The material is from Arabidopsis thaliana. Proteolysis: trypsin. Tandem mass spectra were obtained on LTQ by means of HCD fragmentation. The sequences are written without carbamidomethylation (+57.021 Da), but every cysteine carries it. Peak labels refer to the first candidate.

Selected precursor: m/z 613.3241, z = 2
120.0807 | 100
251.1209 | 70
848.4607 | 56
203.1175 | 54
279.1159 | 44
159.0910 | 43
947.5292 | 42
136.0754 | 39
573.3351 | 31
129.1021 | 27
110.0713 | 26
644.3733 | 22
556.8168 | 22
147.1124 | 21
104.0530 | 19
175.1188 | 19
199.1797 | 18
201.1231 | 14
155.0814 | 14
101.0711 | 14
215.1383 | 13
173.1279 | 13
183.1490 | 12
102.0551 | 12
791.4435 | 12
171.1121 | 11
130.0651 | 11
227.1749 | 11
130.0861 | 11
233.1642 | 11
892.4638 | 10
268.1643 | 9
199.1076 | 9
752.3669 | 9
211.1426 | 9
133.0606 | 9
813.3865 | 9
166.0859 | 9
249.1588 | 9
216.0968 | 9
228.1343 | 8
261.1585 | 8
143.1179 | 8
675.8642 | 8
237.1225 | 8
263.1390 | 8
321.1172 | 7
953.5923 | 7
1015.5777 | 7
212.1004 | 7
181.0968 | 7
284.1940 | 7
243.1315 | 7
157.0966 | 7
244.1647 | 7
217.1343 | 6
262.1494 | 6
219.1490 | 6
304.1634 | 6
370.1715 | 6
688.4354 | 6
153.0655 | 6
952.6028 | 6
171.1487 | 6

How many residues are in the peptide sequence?
Length: 11 residues.

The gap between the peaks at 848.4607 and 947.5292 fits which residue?
Measured gap 99.0685 versus residue mass 99.0684: a match to valine (V).

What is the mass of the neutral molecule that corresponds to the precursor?
Applying (m/z − 1.00728) × 2 yields 1224.634 Da.

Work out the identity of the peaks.
ion	m/z
y1 +R	175.1188
y2 +S	262.1494
y5 +PLT	573.3351
y6 +A	644.3733
y7 +F	791.4435
y8 +G	848.4607
y9 +V	947.5292
b2 +FM	279.1159
a2	251.1209
internal-VGF	304.1634
imm M	104.0530
imm F	120.0807

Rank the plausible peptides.
- FMVGFAPLTSR, high, 99%

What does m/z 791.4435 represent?
m/z 791.4435: y7, the last 7 residues (FAPLTSR), charge 1+.